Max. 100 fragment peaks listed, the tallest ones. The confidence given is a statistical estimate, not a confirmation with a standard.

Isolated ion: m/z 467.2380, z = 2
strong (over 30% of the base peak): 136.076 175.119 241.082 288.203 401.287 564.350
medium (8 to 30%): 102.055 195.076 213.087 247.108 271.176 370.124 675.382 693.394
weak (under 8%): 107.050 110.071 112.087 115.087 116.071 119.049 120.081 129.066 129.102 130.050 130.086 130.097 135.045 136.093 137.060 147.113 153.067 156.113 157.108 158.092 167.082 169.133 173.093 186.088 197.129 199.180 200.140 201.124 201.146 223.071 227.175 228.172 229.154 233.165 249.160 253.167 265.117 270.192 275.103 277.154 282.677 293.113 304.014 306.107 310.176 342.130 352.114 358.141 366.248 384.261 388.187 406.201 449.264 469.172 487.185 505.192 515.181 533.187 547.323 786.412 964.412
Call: [Gln->pyro-Glu]-QEEYLIR
Confidence: firm, 99%
Monoisotopic mass: 932.4603 Da | Mass error: +1.2 ppm | Share of listed intensity explained: 81% | Bonds covered: 5 of 6 | Source protein: ATP synthase subunit b (atpF', A0AAI8MMW9) | Residues: 102-108 | Protein's organism: Helicobacter cinaedi | Observed mass: 932.461 Da | Order taken from the database: Q1-E2
Explained peaks: immonium E (102.055), immonium R-NH3 (112.087), immonium Y (136.076), y1-H2O+ (157.108), y1-NH3+ (158.092), y1+ (175.119), internal LI-CO (199.180), a2+ (213.087), b2-H2O+ (223.071), internal LI (227.175), b2+ (241.082), internal YL-CO (249.160), internal EY-CO (265.117), y2-H2O+ (270.192), y2-NH3+ (271.176), internal EY-H2O (275.103), internal YL (277.154), y4++ (282.677), y2+ (288.203), internal EY (293.113), a3+ (342.130), b3-H2O+ (352.114), b3+ (370.124), y3-NH3+ (384.261), y3+ (401.287), a4+ (505.192), b4-H2O+ (515.181), b4+ (533.187), y4-NH3+ (547.323), y4+ (564.350), y5-H2O+ (675.382), y5+ (693.394)

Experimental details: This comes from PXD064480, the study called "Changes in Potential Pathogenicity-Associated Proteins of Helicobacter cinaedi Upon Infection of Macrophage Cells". The sample derives from Helicobacter cinaedi CCUG 18818 = ATCC BAA-847. Proteome of Helicobacter cinaedi strain BAA-847 was profiled under standard culture conditions and after 24 h infection of M1-type macrophages derived from donor blood, to find proteins linked to pathogenicity and foam cell formation. Experimental condition: strain: ATCC BAA-847. The proteins were cleaved with trypsin. Spectra were acquired on Q Exactive HF.